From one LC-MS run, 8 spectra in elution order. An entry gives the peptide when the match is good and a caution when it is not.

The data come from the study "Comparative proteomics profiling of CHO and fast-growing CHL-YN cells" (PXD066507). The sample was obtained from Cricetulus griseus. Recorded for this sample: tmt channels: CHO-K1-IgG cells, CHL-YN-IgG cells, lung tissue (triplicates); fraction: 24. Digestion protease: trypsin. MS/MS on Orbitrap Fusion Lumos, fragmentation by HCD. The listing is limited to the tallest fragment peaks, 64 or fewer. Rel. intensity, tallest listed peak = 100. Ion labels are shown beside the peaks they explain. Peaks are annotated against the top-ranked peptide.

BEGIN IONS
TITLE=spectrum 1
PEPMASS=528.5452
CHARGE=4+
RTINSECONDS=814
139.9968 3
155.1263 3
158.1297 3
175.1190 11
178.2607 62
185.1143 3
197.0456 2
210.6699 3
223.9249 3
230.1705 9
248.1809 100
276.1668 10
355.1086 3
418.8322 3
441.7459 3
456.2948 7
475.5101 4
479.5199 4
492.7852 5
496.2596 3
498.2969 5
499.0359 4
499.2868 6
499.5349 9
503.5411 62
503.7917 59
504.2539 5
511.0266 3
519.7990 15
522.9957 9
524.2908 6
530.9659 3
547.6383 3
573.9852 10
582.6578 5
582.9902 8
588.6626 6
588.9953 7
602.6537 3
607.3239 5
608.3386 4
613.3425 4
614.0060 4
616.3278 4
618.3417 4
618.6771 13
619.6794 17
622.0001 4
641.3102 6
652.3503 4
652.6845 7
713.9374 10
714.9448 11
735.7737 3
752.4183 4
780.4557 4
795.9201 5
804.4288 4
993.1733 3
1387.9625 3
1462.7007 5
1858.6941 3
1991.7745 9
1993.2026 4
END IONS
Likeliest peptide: no peptide assigned
Precursor neutral mass: 2110.152 Da

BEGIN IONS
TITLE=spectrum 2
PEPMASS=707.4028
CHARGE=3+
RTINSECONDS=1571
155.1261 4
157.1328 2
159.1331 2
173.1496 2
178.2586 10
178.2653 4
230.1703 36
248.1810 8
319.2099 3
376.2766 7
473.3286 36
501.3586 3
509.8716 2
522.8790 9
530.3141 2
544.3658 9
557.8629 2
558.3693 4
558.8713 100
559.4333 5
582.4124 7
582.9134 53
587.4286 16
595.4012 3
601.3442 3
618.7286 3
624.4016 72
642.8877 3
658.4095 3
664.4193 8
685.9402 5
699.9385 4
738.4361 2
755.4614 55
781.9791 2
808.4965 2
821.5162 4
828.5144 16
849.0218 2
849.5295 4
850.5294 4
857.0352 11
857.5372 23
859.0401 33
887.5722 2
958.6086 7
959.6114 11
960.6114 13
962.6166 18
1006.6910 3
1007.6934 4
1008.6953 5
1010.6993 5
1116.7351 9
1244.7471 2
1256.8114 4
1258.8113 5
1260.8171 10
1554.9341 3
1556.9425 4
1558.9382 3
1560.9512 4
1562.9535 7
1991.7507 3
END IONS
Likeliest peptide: unassigned
Precursor neutral mass: 2119.187 Da

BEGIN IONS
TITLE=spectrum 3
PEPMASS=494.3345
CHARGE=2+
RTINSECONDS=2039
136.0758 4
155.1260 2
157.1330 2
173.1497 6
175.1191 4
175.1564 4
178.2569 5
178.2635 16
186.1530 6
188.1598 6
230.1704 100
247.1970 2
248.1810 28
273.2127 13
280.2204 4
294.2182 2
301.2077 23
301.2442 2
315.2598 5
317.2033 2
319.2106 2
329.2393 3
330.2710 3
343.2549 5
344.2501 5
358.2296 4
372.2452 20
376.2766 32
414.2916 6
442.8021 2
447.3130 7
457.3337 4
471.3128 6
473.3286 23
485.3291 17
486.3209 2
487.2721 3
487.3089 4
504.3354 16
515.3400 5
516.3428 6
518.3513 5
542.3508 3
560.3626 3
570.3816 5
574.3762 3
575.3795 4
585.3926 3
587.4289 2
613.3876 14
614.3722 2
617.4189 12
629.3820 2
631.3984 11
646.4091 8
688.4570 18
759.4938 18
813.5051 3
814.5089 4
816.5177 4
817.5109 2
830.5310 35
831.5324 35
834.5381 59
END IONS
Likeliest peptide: none found
Precursor neutral mass: 986.654 Da

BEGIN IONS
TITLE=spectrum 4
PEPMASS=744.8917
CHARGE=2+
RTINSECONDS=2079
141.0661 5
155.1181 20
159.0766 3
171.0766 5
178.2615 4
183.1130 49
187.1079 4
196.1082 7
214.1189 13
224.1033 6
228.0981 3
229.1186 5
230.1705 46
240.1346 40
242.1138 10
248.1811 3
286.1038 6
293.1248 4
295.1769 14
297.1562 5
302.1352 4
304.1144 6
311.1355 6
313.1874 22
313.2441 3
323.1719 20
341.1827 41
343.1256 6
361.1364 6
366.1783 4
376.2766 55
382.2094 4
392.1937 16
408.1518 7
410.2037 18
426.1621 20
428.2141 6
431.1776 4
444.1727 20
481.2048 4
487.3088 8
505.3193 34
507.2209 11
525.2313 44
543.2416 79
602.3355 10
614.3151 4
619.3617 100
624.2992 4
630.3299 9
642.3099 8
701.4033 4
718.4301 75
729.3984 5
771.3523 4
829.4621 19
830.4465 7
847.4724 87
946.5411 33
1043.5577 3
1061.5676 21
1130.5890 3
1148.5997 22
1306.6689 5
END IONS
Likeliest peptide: unknown
Precursor neutral mass: 1487.769 Da

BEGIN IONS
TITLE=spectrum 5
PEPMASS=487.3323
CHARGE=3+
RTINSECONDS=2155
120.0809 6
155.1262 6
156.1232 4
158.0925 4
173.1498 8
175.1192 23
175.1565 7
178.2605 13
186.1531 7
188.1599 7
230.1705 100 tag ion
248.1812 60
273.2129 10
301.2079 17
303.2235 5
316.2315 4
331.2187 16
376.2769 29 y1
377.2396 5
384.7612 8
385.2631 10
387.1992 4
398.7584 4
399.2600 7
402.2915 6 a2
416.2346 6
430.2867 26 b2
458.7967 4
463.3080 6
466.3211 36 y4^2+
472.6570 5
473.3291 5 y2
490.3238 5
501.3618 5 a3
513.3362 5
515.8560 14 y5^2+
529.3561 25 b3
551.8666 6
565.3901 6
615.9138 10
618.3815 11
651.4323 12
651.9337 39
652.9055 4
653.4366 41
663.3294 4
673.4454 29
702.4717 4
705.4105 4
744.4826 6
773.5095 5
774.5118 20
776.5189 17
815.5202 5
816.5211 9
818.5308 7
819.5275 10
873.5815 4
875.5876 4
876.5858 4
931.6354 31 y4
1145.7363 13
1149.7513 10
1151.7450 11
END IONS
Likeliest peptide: [+229.1629]-VTVK[+229.1629]TPK[+229.1629] 30%; or another sequence or form 70%
Precursor neutral mass: 1458.975 Da

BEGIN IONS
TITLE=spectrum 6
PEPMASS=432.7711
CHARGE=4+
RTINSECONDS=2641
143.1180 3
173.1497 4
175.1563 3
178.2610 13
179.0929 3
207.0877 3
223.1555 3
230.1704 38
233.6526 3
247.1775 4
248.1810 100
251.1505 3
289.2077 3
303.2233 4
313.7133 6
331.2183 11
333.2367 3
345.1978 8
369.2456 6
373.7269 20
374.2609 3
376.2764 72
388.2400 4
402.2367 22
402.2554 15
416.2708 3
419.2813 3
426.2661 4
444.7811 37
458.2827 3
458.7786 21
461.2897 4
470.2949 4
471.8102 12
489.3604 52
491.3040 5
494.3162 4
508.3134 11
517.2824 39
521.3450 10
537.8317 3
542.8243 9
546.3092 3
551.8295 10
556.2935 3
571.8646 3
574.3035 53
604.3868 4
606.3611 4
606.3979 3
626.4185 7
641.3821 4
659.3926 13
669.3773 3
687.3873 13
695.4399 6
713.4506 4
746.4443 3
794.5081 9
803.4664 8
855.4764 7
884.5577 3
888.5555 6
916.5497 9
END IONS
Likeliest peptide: unidentified
Precursor neutral mass: 1727.055 Da

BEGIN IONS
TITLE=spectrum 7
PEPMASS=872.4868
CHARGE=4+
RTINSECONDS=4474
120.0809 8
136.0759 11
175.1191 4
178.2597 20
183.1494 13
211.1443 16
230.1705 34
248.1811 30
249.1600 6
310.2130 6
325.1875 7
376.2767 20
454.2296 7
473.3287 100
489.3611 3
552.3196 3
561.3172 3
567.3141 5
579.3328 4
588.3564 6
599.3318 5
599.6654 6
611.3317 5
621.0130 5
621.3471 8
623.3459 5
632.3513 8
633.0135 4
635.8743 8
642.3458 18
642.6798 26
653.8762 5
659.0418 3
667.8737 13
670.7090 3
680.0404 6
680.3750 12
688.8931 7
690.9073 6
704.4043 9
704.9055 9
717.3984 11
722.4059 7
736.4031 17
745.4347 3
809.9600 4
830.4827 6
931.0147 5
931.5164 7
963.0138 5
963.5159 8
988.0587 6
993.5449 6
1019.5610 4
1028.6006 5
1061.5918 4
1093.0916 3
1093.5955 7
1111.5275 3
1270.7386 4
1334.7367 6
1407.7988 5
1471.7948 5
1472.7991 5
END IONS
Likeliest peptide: not identified
Precursor neutral mass: 3485.918 Da

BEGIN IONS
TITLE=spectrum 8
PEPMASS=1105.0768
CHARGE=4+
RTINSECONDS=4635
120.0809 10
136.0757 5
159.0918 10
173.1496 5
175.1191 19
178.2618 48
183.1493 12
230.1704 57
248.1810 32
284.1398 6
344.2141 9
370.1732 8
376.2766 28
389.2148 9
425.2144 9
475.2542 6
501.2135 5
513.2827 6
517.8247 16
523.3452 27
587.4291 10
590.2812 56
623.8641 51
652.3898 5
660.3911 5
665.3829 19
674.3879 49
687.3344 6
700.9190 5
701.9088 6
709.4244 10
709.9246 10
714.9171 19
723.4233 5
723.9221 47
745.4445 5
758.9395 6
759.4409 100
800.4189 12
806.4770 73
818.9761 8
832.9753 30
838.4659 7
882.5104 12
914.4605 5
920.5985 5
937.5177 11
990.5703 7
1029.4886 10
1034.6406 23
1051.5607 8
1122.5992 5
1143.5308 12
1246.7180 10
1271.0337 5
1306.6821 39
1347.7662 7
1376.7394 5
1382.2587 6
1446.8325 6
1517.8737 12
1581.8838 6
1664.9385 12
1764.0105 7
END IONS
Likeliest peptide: unidentified
Precursor neutral mass: 4416.278 Da